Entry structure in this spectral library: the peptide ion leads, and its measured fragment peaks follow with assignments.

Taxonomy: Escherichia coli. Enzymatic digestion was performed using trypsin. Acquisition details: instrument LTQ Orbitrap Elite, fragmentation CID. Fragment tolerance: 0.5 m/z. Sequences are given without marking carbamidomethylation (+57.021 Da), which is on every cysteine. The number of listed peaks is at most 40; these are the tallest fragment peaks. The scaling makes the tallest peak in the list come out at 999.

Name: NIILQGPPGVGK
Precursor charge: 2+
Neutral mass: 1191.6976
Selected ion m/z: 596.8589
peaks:
{200.0, 281} a2
{204.0, 156} y2
{227.9, 290} b2
{337.1, 115}
{341.1, 616} b3
{355.1, 136}
{360.1, 116} y4
{450.2, 198}
{454.2, 406} b4
{468.2, 114}
{470.3, 132}
{483.2, 231} y10++
{487.2, 128}
{553.2, 140}
{554.2, 739} y6
{555.2, 140} y6 M+1
{561.4, 129}
{562.3, 112}
{569.2, 210}
{578.2, 136}
{579.3, 973}
{580.3, 777}
{582.2, 371} b5
{587.7, 225} precursor-H2O++
{588.4, 108}
{590.7, 111}
{611.2, 999} y7
{612.2, 222} y7 M+1
{622.2, 143} b6-NH3
{639.2, 417} b6
{722.4, 121}
{739.3, 415} y8
{740.2, 126} y8 M+1
{773.3, 110}
{852.3, 578} y9
{853.6, 187}
{965.4, 569} y10
{966.4, 153} y10 M+1
{973.6, 122}
{989.4, 315} b10
Conf.: confident, 99%

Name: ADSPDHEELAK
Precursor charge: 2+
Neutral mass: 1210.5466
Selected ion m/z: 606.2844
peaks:
{174.9, 58}
{256.1, 58} b3-H2O
{328.0, 123}
{331.1, 57} y3
{333.2, 244}
{402.1, 68}
{403.0, 67}
{414.1, 54}
{415.2, 75}
{432.3, 161}
{442.0, 60} y4-H2O
{443.0, 61} y4-NH3
{448.0, 55}
{460.1, 145} y4
{469.7, 157} y8++
{500.2, 85}
{503.2, 53}
{504.2, 145} y9-H2O++
{512.2, 58}
{513.2, 734} y9++
{513.9, 138}
{543.1, 55}
{546.3, 82}
{553.1, 101}
{554.0, 71}
{561.1, 57}
{570.1, 131}
{571.0, 236} y10++ or y5-H2O
{572.1, 67}
{573.1, 57}
{587.2, 130}
{588.1, 999}
{589.1, 510} y5
{590.1, 89} y5 M+1
{597.2, 304} precursor-H2O++
{597.9, 124} precursor-NH3++
{709.3, 64} y6-NH3
{895.3, 61}
{938.4, 99} y8
{1065.4, 62} b10
Conf.: confident, 99%

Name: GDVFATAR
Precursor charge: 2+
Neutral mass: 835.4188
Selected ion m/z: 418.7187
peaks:
{166.0, 49}
{174.9, 106} y1
{182.9, 95}
{199.9, 212}
{228.9, 37} y2-NH3
{261.9, 69}
{271.9, 125} b3
{277.9, 35}
{288.0, 53}
{303.1, 58}
{324.2, 63}
{332.5, 70}
{339.9, 43}
{346.9, 147} y3
{374.1, 81}
{377.0, 35}
{383.0, 35}
{387.1, 58}
{388.2, 42}
{391.1, 47}
{394.6, 35}
{400.0, 188} y4-H2O
{401.0, 202} b4-H2O or y4-NH3
{406.1, 81}
{406.7, 87}
{408.9, 111}
{409.7, 233} precursor-H2O++
{412.6, 103}
{458.1, 42}
{461.7, 70}
{470.7, 79}
{490.1, 57} b5
{527.3, 999}
{528.3, 81}
{559.2, 80}
{565.1, 204} y5
{573.2, 113} b6-H2O
{574.2, 55} b6-H2O M+1
{582.7, 65}
{583.4, 47}
Conf.: fairly confident, 95%

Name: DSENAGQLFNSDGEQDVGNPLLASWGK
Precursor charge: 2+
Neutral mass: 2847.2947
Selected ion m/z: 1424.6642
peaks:
{477.1, 287} y4
{548.3, 380} y5
{661.3, 179} y6
{815.3, 159} b8
{871.5, 880} y8
{872.5, 309} y8 M+1
{945.3, 141} b9-NH3
{1042.5, 999} y10
{1043.6, 429} y10 M+1
{1044.7, 153}
{1141.6, 223} y11
{1142.6, 179} y11 M+1
{1256.7, 367} y12
{1257.6, 195} y12 M+1
{1278.2, 161}
{1367.6, 151} y13-NH3
{1384.6, 263} y13
{1385.8, 174} y13 M+1
{1570.7, 429} y15
{1571.7, 452} y15 M+1
{1572.6, 118}
{1685.7, 243} y16
{1686.8, 217} y16 M+1
{1707.5, 116} b16
{1771.5, 119}
{1772.7, 434} y17
{1773.7, 386} y17 M+1
{1788.6, 133} b17-H2O
{1789.6, 326}
{1806.6, 266} b17
{1807.6, 250} b17 M+1
{1808.7, 142}
{1886.8, 402} y18
{1887.7, 405} y18 M+1
{1888.7, 127}
{1959.7, 114} b19-H2O
{1960.7, 164} b19-NH3
{1977.6, 360}
{1978.7, 283}
{1979.7, 129}
Conf.: confident, 99%

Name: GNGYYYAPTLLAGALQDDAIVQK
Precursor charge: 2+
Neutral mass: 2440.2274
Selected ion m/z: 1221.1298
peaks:
{374.1, 77}
{510.3, 73}
{538.1, 70} b5-NH3
{558.5, 62}
{673.2, 68} y6
{701.2, 79} b6-NH3
{744.4, 96}
{771.3, 169} b7-H2O or y7-NH3
{772.2, 298} b7-NH3
{773.2, 87} b7-NH3 M+1
{788.3, 59} y7
{789.2, 101} b7
{916.4, 97} y8
{1029.4, 143} y9
{1030.5, 72} y9 M+1
{1082.4, 86} b10-H2O
{1083.5, 107} b10-NH3 or y10-NH3
{1100.5, 155} y10
{1101.6, 75} y10 M+1
{1157.5, 457} y11
{1158.5, 230} y11 M+1
{1195.5, 73} b11-H2O
{1196.5, 96} b11-NH3
{1228.5, 66} y12
{1266.7, 64} b12-H2O
{1267.7, 95}
{1284.5, 89} b12
{1285.6, 63} b12 M+1
{1341.7, 397} y13
{1342.8, 195} y13 M+1
{1454.7, 55} y14
{1634.8, 52} y16-H2O
{1652.8, 999} y16
{1653.8, 753}
{1654.8, 255}
{1723.9, 309} y17
{1724.9, 277} y17 M+1
{1725.9, 55}
{1886.8, 140} y18
{1887.9, 92} y18 M+1
Conf.: confident, 99%